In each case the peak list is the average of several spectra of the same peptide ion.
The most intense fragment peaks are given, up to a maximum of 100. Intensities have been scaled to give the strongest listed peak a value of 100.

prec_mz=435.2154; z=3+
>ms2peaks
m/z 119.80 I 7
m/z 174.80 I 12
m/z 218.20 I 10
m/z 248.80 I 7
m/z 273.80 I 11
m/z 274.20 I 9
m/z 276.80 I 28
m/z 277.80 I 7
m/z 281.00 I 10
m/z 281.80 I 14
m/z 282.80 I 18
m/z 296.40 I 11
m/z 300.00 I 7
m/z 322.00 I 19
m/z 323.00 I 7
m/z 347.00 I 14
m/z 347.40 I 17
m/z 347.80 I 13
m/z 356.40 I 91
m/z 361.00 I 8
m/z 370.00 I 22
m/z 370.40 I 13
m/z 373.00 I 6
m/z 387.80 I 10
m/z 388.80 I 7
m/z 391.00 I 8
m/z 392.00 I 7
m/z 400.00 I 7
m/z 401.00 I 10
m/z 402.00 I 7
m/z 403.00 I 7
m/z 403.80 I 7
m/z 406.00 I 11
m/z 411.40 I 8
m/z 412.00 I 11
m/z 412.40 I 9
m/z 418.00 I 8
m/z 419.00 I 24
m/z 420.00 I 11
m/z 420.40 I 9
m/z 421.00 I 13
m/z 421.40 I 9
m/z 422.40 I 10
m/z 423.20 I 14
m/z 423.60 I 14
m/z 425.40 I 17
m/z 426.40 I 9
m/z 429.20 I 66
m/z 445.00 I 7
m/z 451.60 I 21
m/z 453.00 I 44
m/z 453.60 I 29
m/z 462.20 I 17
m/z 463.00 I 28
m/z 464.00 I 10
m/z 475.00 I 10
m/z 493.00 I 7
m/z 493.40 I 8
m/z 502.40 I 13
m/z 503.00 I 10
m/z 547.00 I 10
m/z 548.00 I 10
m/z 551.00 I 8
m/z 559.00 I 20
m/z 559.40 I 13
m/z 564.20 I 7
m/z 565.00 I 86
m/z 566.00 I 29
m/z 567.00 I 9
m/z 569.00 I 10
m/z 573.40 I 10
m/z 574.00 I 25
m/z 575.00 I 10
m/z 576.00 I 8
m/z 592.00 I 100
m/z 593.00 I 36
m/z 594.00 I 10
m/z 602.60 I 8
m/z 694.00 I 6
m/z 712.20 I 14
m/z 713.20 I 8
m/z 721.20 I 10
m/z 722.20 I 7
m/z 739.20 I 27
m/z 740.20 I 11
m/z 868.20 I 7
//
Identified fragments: y1+ = 174.80, y2+ = 322.00, y4+ = 565.00, y5+ = 712.20, y5++ = 356.40, y6++ = 421.00, y8++ = 559.00, y9++ = 602.60, b3+ = 300.00, b4+ = 463.00, b5+ = 592.00, b5++ = 296.40, b6+ = 739.20, b6++ = 370.00, b7+ = 868.20, y3-H2O+ = 418.00, y3-NH3+ = 419.00, b4-H2O+ = 445.00, b6-H2O++ = 361.00, precursor-H2O+++ = 429.20, immonium F = 119.80, b4+ 13C = 464.00, y4+ 13C = 566.00, b5+ 13C = 593.00, y5+ 13C = 713.20, b6+ 13C = 740.20
Shortlist:
1. VSLYEFENFR, probability 0.99
Modified residues: none | Elemental formula: C61H86N14O18 | Monoisotopic mass: 1302.6245 Da | Bonds covered: 9 of 9 | Residues whose order the peaks leave open: none

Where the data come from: organism=Danio rerio. The method of fragmentation was CID. The fragment scans are low resolution (about ±0.5 m/z).